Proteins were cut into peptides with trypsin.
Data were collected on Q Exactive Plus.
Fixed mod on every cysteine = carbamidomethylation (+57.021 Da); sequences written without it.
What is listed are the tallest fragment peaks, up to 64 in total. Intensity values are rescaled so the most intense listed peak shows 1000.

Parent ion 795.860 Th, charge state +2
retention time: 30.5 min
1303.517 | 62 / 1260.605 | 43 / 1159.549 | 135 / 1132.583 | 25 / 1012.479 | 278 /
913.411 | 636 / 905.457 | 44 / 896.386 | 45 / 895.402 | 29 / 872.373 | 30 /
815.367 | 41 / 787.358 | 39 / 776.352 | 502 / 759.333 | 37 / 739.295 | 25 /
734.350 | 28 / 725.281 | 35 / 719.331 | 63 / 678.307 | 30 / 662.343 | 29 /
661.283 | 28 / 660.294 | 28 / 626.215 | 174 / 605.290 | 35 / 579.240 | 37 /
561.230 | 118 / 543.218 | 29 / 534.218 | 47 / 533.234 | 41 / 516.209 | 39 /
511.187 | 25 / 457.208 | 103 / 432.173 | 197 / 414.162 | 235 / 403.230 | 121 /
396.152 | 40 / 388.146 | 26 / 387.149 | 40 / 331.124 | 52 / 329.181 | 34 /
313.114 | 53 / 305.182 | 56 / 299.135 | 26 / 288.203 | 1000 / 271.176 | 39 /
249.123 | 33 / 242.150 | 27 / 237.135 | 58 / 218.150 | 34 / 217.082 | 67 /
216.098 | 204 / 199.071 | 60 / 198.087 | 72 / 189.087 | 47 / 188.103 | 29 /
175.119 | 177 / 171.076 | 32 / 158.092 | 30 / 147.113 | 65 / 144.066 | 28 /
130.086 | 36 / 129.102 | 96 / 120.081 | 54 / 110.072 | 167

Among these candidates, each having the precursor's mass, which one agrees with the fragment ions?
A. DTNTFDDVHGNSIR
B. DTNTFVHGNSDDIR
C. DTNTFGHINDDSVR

Option B.

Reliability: very high
Fragment matches: {"imm H": 110.072, "imm F": 120.081, "y1-NH3": 158.092, "y1": 175.119, "int TN-CO": 188.103, "a2": 189.087, "int TN-H2O": 198.087, "b2-H2O": 199.071, "int TN": 216.098, "b2": 217.082, "int VH": 237.135, "int TF": 249.123, "y2-NH3": 271.176, "y2": 288.203, "b3-H2O": 313.114, "b3": 331.124, "y3": 403.230, "b4-H2O": 414.162, "b4": 432.173, "y8++": 457.208, "b5-H2O": 561.230, "b5": 579.240, "y5": 605.290, "b6-H2O": 660.294, "b6-NH3": 661.283, "b6": 678.307, "y6": 719.331, "y7-NH3": 759.333, "y7": 776.352, "b7": 815.367, "y8-H2O": 895.402, "y8-NH3": 896.386, "y8": 913.411, "y9": 1012.479, "y10": 1159.549, "y11": 1260.605, "b12": 1303.517}